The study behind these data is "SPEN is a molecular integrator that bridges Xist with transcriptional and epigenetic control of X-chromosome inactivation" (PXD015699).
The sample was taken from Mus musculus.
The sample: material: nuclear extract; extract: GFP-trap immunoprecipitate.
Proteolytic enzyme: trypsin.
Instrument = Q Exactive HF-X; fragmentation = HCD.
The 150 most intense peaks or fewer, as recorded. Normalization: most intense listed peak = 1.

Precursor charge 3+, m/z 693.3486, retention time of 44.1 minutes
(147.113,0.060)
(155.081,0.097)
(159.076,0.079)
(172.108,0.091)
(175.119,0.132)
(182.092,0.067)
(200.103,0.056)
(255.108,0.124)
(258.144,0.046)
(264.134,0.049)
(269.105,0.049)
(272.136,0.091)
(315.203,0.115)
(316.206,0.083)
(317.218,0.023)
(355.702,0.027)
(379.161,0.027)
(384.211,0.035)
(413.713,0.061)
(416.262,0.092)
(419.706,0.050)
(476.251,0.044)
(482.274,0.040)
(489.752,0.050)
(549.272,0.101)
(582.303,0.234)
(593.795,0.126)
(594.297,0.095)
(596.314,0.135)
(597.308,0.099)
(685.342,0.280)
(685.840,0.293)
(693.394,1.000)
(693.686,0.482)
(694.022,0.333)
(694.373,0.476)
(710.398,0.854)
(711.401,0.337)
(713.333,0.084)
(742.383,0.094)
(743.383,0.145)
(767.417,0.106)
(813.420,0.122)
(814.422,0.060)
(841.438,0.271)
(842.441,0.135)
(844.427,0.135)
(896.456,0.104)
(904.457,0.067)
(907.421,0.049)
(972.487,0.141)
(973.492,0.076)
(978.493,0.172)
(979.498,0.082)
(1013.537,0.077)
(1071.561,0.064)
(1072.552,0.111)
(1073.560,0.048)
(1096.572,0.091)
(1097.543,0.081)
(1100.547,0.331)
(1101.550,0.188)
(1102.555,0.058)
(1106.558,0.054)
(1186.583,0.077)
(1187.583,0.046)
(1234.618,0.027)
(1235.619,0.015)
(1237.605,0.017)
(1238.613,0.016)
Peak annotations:
y1 +K 147.113
y5 710.398
y5²⁺ 355.702
y6 +M 841.438
y7 +H 978.493
y7²⁺ 489.752
y8 +Q 1106.558
y9 +Q 1234.618
b2 +DR 272.136
b4 +PI 482.274
b5 +N 596.314
b6 +F 743.383
b7 +T 844.427
b8 +Q 972.487
b9 +Q 1100.547
b10 +H 1237.605
b2-NH3 255.108
b7-H2O²⁺ 413.713
a9 1072.552
internal HM 269.105
internal INFT 476.251
y5 M+1 711.401
y6 M+1 842.441
b8 M+1 973.492
y7 M+1 979.498
a9 M+1 1073.560
b9 M+1 1101.550
b9 M+2 1102.555
y9 M+1 1235.619
b10 M+1 1238.613
Ranked matches:
* DRPINFTQQHMPYFRK (prob. 99%)
Modifications: none; Formula: C94H140N28O24S; Monoisotopic mass: 2077.0316 Da; Protein match: Sentrin-specific protease 1 (Senp1, P59110); Location: 613-628; Species: Mus musculus; Neutral mass: 2077.024 Da; Residues whose order the peaks leave open: D1-R2, P3-I4, P12-R15